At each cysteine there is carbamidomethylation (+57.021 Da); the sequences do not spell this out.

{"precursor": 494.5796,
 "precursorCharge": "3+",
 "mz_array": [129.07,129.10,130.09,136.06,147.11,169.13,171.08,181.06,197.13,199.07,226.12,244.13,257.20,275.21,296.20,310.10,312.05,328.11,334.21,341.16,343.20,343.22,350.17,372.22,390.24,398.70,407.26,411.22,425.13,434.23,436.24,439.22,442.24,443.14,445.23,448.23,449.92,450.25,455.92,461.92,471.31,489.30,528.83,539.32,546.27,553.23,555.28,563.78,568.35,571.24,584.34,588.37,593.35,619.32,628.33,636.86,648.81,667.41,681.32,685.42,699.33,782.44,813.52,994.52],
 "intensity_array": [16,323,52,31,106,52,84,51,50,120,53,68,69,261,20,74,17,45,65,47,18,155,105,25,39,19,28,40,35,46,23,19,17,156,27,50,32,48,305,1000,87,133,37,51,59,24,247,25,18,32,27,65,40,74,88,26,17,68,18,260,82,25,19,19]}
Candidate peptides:
1. (+42.01)-S(+79.97)SEDKKPVVDKK	moderate, 80%
2. (+42.01)-SS(+79.97)EDKKPVVDKK	very low, 20%
Too few site-determining ions to place the modification firmly.
Matched peaks (best match): 147.11 [y1]; 275.21 [y2]; 390.24 [y3]; 489.30 [y4]; 588.37 [y5]; 685.42 [y6]; 343.22 [y6++]; 813.52 [y7]; 407.26 [y7++]; 471.31 [y8++]; 528.83 [y9++]; 593.35 [y10++]; 636.86 [y11++]; 129.10 [y1-H2O]; 130.09 [y1-NH3]; 257.20 [y2-H2O]; 372.22 [y3-H2O]; 667.41 [y6-H2O]; 334.21 [y6-H2O++]; 584.34 [y10-H2O++]; 199.07 [b2-H3PO4]; 328.11 [b3-H3PO4]; 443.14 [b4-H3PO4]; 571.24 [b5-H3PO4]; 699.33 [b6-H3PO4]; 350.17 [b6-H3PO4++]; 398.70 [b7-H3PO4++]; 448.23 [b8-H3PO4++]; 994.52 [b9-H3PO4]; 555.28 [b10-H3PO4++]; 619.32 [b11-H3PO4++]; 461.92 [precursor-H3PO4+++]; 169.13 [internal-PV-CO]; 197.13 [internal-PV]; 244.13 [internal-DK]; 296.20 [internal-PVV]; 343.20 [internal-VDK]; 411.22 [internal-PVVD]; 539.32 [internal-PVVDK]

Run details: The study covers Saccharomyces cerevisiae and Homo sapiens. Experimental condition: extract: phosphopeptides (Fe(III)-IMAC enrichment). MS/MS acquired on Orbitrap Fusion Lumos.